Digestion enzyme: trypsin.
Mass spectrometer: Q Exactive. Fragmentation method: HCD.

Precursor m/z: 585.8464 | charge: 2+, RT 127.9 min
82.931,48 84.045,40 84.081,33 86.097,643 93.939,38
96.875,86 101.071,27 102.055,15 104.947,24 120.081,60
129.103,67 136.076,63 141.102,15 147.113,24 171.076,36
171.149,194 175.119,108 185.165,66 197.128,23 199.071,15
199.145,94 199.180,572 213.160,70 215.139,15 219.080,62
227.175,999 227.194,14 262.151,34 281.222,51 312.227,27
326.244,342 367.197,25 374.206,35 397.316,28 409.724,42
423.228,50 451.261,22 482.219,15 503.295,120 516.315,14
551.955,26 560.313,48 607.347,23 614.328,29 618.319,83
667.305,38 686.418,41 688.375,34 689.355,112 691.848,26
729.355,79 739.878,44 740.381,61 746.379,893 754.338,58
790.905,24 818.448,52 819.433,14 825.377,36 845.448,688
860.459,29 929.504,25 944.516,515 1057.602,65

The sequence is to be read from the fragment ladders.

The precursor is at m/z 585.8464, its charge is 2+, and its neutral mass is 1169.678 Da.

y series | from C-terminus | start H2O + H+ (19.018):
y1 175.119: +156.101 = R
y2 262.151: +87.032 = S
y4 503.295: +241.144 = possibly L/I + Q
y5 618.319: +115.024 = D
y6 689.355: +71.036 = A
y7 746.379: +57.024 = G
y8 845.448: +99.069 = V
y9 944.516: +99.068 = V
y10 1057.602: +113.086 = L/I
Intact peptide (MH+) less the final y ion: 113.08 = L/I

From a start of one proton (1.007), the b ions read from the N-terminal end:
b2 227.175: +226.168 = a gap consistent with L/I + L/I
b3 326.244: +99.069 = V

Putting the steps together: LLVVGAD[gap 241.144]SR. This is not a full sequence. Mass does not tell L from I, so L stands for either.

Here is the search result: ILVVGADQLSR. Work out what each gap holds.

241.144 = QL (calculated 241.143)
Its calculated mass is 1169.677 Da, and the precursor gives 1169.678.

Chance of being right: 99%
Ion assignments: 84.045 Q-17 immonium, 86.097 L/I immonium, 101.071 Q immonium, 171.149 internal-VV-28, 175.119 y1, 185.165 internal-LV-28, 199.145 internal-VV, 199.180 a2, 213.160 internal-LV, 227.175 b2, 262.151 y2, 312.227 internal-LVV, 326.244 b3, 423.228 y8^2, 503.295 y4, 618.319 y5, 689.355 y6, 729.355 y7-17, 746.379 y7, 845.448 y8, 944.516 y9, 1057.602 y10